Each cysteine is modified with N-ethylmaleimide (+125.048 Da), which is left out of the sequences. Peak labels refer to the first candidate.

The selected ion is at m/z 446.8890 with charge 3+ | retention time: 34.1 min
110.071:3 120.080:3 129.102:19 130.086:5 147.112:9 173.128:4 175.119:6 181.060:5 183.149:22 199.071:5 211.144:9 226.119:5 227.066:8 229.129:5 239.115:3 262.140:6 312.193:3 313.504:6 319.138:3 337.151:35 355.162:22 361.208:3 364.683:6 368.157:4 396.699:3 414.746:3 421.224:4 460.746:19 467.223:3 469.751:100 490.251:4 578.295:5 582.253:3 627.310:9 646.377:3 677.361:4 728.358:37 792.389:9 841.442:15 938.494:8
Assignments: 110.071: immonium H, 129.102: y1-H2O, 130.086: y1-NH3, 147.112: y1, 183.149: internal PL-CO, 211.144: internal PL, 227.066: b2-H2O, 239.115: internal TH, 262.140: y2, 312.193: internal PLT, 361.208: y3, 364.683: y6²⁺, 368.157: internal THE, 421.224: y7²⁺, 460.746: y8-H2O²⁺, 467.223: internal THEV, 469.751: y8²⁺, 490.251: y4, 578.295: internal PLTHE, 627.310: y5, 677.361: internal PLTHEV, 728.358: y6, 841.442: y7, 938.494: y8
What it could be:
#1 EDGVPLTHEVDK [secure]
Mods: none
Chemical formula: C57H91N15O22
Calculated mass: 1337.6463 Da
Mass error: -0.8 ppm
Share of listed intensity explained: 72%
Bonds covered: 8 of 11

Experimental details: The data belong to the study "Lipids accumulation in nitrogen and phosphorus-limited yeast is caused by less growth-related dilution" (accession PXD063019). The study's record names Yarrowia lipolytica and Rhodotorula toruloides. Protease used: trypsin. MS/MS fragmentation: HCD.